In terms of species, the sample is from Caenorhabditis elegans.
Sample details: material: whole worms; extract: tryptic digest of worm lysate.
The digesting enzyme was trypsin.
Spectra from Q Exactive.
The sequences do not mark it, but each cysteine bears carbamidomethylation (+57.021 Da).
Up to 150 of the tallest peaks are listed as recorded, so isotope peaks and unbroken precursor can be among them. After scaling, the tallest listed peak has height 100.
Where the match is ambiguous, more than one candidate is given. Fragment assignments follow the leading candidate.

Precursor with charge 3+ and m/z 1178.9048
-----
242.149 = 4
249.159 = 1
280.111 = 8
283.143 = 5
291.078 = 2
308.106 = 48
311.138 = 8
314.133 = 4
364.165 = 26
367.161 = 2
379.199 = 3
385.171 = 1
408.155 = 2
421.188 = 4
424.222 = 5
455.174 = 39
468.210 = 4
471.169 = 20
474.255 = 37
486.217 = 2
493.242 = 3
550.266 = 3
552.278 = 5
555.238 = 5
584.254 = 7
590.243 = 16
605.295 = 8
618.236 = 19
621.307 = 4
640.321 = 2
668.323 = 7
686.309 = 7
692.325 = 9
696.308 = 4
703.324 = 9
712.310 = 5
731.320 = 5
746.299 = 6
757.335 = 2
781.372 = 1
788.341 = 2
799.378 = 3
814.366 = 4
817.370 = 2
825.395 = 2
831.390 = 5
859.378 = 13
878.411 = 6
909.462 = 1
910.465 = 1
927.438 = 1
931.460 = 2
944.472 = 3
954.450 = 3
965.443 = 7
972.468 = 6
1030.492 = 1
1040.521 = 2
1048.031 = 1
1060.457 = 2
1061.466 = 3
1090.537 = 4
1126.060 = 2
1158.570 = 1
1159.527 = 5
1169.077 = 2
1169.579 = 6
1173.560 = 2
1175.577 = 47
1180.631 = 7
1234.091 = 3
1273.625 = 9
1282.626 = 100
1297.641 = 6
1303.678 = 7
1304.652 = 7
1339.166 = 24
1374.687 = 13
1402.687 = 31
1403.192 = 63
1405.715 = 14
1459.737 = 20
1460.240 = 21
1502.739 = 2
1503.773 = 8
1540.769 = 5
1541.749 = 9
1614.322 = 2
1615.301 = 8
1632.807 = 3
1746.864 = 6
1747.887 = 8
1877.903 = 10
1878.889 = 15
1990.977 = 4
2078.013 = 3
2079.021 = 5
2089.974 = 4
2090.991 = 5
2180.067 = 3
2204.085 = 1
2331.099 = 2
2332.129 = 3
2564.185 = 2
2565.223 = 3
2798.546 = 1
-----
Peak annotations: 474.255 is y4 | 605.295 is y5 | 692.325 is y6 | 878.411 is y7 | 965.443 is y8 | 1175.577 is y10 | 1303.678 is y11 | 1503.773 is y13 | 1632.807 is y14 | 1746.864 is y15 | 1877.903 is y16 | 1990.977 is y17 | 2078.013 is y18 | 1169.077 is y21(2+) | 1402.687 is y26(2+) | 1540.769 is y28(2+) | 1614.322 is y29(2+) | 308.106 is b2 | 455.174 is b3 | 618.236 is b4 | 731.320 is b5 | 788.341 is b6 | 859.378 is b7 | 972.468 is b8 | 1273.625 is y23-NH3(2+) | 954.450 is b8-H2O | 280.111 is a2 | 590.243 is a4 | 703.324 is a5 | 831.390 is a7 | 944.472 is a8 | 242.149 is int IGA | 314.133 is int PES | 385.171 is int PESA | 424.222 is int FYI | 471.169 is int CFY | 486.217 is int PESAT | 584.254 is int CFYI | 1403.192 is y26(2+) M+1 | 2079.021 is y18 M+1
Suggested sequence: FCFYIGALPESATSIMNEVTKPLSWSMPTEK
Reliability: very strong, 99%
Competing matches: nothing close
Modifications: only the fixed ones; Molecular formula: C160H244N36O48S3; Source protein: Mesencephalic astrocyte-derived neurotrophic factor homolog (manf-1, Q9N3B0); Protein positions: 65-95; Neutral mass: 3533.693 Da; Residues whose order the peaks leave open: F1-C2, P9-E10, S11-T13, V19-T20, P22-L23, P28-K31